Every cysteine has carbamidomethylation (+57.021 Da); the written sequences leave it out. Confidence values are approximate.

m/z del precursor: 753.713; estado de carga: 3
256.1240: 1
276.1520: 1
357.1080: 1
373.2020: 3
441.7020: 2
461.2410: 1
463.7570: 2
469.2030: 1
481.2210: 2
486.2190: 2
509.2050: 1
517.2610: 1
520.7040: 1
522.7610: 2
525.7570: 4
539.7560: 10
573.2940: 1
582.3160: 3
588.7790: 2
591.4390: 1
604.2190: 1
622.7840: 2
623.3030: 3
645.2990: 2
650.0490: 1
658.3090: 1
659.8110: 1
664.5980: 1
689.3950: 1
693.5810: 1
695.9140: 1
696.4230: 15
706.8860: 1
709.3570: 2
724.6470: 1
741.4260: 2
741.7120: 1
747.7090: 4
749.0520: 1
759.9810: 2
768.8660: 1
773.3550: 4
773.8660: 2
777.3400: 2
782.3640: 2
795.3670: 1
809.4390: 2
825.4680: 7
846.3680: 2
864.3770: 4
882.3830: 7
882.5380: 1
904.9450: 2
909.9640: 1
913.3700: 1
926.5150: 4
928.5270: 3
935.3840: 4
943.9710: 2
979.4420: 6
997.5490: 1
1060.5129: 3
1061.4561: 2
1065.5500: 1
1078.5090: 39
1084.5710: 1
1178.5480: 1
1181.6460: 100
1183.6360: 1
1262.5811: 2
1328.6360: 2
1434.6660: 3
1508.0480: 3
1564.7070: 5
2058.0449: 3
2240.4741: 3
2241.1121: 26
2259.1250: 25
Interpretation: EALESHQSPVPSATEPILPEK - 99%
Elemental formula: C99H159N25O35
Calculated mass: 2258.1430 Da
Intensity explained: 73%
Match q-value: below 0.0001
Source protein: Myosin class II heavy chain (PDIGIT_LOCUS928, A0A9W4U591)
Residues: 1475-1495
Organism: Periconia digitata
Measured neutral mass: 2258.117 Da
Peak annotations:
1181.6460 y11
1078.5090 b10
2259.1250 p
696.4230 y6
539.7560 b10^2+
882.3830 b8
825.4680 y7
979.4420 b9
773.3550 b15-H2O^2+
864.3770 b8-H2O
747.7090 p-H2O^3+
926.5150 y8
1434.6660 b14
582.3160 y11-H2O^2+
623.3030 b12-NH3^2+
1060.5129 b10-H2O
373.2020 y3
441.7020 b8^2+
1262.5811 b12
782.3640 b15^2+
943.9710 b18^2+
777.3400 b7-H2O
481.2210 b9-H2O^2+
622.7840 b12-H2O^2+
486.2190 internal-PSATE
463.7570 y8^2+
773.8660 b15-NH3^2+
795.3670 b7
997.5490 y9
658.3090 b13-H2O^2+
689.3950 y13^2+
276.1520 y2
1084.5710 y10
1065.5500 y20^2+

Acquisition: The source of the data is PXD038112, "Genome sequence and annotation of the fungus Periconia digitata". The sample was sourced from Periconia digitata. Experimental condition: strain: Y3 (CNCM I-4278); material: mycelium. Enzymatic digestion was performed using trypsin. Source instrument: timsTOF Pro.